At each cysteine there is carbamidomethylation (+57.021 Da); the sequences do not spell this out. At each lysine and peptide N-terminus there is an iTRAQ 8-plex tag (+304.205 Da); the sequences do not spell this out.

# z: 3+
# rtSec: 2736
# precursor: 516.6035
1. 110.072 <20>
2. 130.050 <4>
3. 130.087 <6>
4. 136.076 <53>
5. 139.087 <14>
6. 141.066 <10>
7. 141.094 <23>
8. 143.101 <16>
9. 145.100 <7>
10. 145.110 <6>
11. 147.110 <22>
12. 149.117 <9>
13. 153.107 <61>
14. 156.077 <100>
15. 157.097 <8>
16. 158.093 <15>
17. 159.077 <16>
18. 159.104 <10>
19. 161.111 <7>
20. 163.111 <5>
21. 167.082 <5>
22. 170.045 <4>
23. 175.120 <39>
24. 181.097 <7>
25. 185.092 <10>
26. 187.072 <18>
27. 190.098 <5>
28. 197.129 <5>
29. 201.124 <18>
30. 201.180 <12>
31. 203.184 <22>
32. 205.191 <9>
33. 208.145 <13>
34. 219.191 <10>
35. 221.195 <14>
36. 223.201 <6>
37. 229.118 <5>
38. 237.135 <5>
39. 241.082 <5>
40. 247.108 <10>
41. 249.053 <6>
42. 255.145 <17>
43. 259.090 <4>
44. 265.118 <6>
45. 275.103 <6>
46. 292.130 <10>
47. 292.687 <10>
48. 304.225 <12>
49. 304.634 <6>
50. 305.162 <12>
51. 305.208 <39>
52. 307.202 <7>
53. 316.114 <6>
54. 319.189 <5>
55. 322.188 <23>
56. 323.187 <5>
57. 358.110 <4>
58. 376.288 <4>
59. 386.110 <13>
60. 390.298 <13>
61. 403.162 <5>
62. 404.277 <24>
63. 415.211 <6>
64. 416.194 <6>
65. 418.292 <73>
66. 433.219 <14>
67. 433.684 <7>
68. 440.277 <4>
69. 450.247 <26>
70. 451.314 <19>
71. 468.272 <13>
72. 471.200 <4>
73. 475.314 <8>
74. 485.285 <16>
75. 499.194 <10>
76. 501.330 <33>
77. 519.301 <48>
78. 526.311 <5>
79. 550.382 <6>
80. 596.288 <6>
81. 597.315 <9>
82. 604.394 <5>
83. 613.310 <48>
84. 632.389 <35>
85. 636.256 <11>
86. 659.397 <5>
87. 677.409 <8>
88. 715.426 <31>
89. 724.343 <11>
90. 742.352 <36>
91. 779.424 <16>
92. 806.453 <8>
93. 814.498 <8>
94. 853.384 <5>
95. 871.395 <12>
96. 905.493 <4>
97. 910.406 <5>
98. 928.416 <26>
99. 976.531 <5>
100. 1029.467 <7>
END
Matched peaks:
175.120 → y1 +R
322.188 → y2 +F
450.247 → y3 +Q
613.310 → y4 +Y
742.352 → y5 +E
871.395 → y6 +E
928.416 → y7 +G
1029.467 → y8 +T
418.292 → b1 +L
677.409 → b4 +TTG
806.453 → b5 +E
158.093 → y1-NH3
305.162 → y2-NH3
433.219 → y3-NH3
596.288 → y4-NH3
724.343 → y5-H2O
853.384 → y6-H2O
910.406 → y7-H2O
501.330 → b2-H2O
659.397 → b4-H2O
390.298 → a1
316.114 → int. GEE
136.076 → immonium Y
Peptide: LTTGEEYQFR
Assignment confidence: 0.99
Modified residues: only the fixed ones; Formula: C62[13C]7H106N17[15N]O22; Theoretical neutral mass: 1546.7934 Da; Precursor mass error: -3.1 ppm; Explained intensity: 33%; Observed mass: 1546.789 Da

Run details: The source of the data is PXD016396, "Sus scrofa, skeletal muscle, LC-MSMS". Taxonomy: Sus scrofa domesticus. The sample: run type: fraction series; strain: Duroc x Landrace x Large White crossbred; material: longissimus dorsi skeletal muscle; multiplexed diets: control (1.31% lysine), lysine deficiency (0.83% lysine), lysine rescue, pooled reference; fraction: 12. Enzyme used for proteolysis: trypsin. Instrument and fragmentation method: Orbitrap Fusion, HCD.